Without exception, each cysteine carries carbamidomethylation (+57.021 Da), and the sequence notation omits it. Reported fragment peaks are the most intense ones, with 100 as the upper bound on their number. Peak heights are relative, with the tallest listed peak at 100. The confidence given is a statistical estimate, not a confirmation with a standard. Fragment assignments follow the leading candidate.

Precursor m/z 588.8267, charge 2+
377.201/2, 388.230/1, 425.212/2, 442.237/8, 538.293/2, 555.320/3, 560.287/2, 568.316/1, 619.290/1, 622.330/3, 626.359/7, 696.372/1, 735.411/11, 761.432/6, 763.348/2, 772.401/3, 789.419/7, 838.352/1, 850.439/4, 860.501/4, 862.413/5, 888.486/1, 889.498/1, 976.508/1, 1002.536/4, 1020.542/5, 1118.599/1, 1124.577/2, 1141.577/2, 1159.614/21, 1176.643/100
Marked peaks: 388.230 is y3, 425.212 is b4-NH3, 442.237 is b4, 538.293 is b5-NH3, 555.320 is b5, 622.330 is y5, 626.359 is b6, 735.411 is y6, 761.432 is a7, 772.401 is b7-NH3, 789.419 is b7, 850.439 is y7, 888.486 is b8, 1002.536 is b9, 1020.542 is y9, 1176.643 is parent
First choice: RGIDLAYVNR
ID confidence: secure, 99%
PTMs: none; Precursor mass error: -1.9 ppm; Matched intensity: 78%; Backbone bonds with an ion: 8 of 9; Source protein: Complement factor H like 5 (cfhl5, A0A6P6M5K1); Residues: 358-367; Neutral mass: 1175.639 Da; Order not fixed by the main ion series: G2-I3

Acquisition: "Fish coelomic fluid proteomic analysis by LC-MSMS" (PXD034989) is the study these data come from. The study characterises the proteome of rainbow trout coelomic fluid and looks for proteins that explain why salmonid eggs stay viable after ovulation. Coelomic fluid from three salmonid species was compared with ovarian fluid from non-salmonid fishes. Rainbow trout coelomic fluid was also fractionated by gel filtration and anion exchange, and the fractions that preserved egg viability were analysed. The proteins underwent trypsin digestion. What were the spectra measured on? timsTOF Pro.